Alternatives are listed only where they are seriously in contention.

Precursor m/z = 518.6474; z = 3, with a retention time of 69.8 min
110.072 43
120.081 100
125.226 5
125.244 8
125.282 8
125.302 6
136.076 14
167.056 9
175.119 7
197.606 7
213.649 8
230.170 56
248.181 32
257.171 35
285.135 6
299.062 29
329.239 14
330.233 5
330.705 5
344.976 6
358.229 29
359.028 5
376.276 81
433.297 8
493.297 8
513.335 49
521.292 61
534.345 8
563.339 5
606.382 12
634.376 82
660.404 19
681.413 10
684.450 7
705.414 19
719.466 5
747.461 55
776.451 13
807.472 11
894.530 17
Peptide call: (tmt)-QYLLFFHK(tmt)
Chance of being right: 99%
Mods: a TMT 6/10/11-plex tag on the N-terminus and a TMT 6/10/11-plex tag on K8; Calculated mass: 1552.9172 Da; Error: +2.1 ppm; Source protein: Calcium uniporter protein (mcu, A0A8C5AEN3); Location: 413-420; Species: Gadus morhua; Precursor neutral mass: 1552.920 Da
Marked peaks: 376.276 -> y(1); 513.335 -> y(2); 257.171 -> y(2)++; 660.404 -> y(3); 330.705 -> y(3)++; 807.472 -> y(4); 358.229 -> b(1); 521.292 -> b(2); 634.376 -> b(3); 747.461 -> b(4); 894.530 -> b(5); 330.233 -> a(1); 493.297 -> a(2); 606.382 -> a(3); 719.466 -> a(4); 285.135 -> int. FH; 110.072 -> imm H; 120.081 -> imm F; 136.076 -> imm Y; 230.170 -> tag ion

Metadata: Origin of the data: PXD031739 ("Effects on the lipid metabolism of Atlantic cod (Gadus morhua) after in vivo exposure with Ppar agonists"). Organism of origin: Gadus morhua. Recorded for this sample: material: liver. Digestion was done with trypsin. These are HCD spectra acquired on Q Exactive.